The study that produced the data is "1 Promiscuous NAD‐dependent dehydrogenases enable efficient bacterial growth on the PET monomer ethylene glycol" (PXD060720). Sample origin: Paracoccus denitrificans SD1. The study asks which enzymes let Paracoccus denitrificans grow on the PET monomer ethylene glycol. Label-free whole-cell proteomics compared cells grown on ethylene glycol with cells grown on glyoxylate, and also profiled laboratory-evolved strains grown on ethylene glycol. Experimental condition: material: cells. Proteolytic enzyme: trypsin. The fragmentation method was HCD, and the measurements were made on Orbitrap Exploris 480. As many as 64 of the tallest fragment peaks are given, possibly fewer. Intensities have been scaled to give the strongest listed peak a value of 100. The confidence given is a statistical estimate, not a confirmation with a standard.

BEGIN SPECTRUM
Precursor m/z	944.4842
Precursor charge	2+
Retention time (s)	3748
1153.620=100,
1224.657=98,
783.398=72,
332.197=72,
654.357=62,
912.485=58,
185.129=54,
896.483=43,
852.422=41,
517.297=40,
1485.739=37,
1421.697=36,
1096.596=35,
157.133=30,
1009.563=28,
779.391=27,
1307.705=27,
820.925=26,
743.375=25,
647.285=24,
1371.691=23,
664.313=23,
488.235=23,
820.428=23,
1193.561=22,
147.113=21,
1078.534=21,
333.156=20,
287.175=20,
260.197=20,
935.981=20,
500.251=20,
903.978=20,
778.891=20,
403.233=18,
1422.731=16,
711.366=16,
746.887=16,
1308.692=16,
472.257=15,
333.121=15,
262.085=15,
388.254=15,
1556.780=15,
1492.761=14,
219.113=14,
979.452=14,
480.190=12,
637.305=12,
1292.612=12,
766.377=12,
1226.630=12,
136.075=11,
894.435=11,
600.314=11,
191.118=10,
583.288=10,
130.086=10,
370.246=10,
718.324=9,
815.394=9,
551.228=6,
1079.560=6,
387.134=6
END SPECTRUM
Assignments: 130.086 is y1-NH3+; 147.113 is y1+; 157.133 is a2+; 185.129 is b2+; 191.118 is int FA-CO; 219.113 is int FA; 260.197 is y2+; 262.085 is int NM(ox); 332.197 is b3+; 333.121 is int ANM(ox); 333.156 is int FAN; 370.246 is y3-H2O+; 388.254 is y3+; 403.233 is b4+; 480.190 is int FANM(ox); 500.251 is b5-NH3+; 517.297 is y4+; 600.314 is b6-CH4SO+; 647.285 is b6-NH3+; 654.357 is y5+; 664.313 is b6+; 718.324 is b7-NH3+; 743.375 is y13++; 746.887 is y14-CH4SO++; 766.377 is y6-NH3+; 778.891 is y14++; 779.391 is y14++ iso1; 783.398 is y6+; 820.428 is y15-CH4SO++; 820.925 is y15-CH4SO++ iso1; 852.422 is y15++; 896.483 is y7+; 912.485 is precursor-CH4SO++; 935.981 is precursor-NH3++; 1009.563 is y8+; 1079.560 is y9-NH3+; 1096.596 is y9+; 1153.620 is y10+; 1224.657 is y11+; 1485.739 is y13+; 1556.780 is y14+
Call: ALFANM(ox)AGSLIEHEQIK - confident, 99%
Monoisotopic mass: 1886.9560 Da
Precursor mass error: -1.2 ppm
Intensity explained: 77%
Source protein: Large ribosomal subunit protein bL17 (rplQ, A1B053)
Organism: Paracoccus denitrificans
Observed mass: 1886.954 Da
Residues whose order the peaks leave open: A1-L2, N5-M6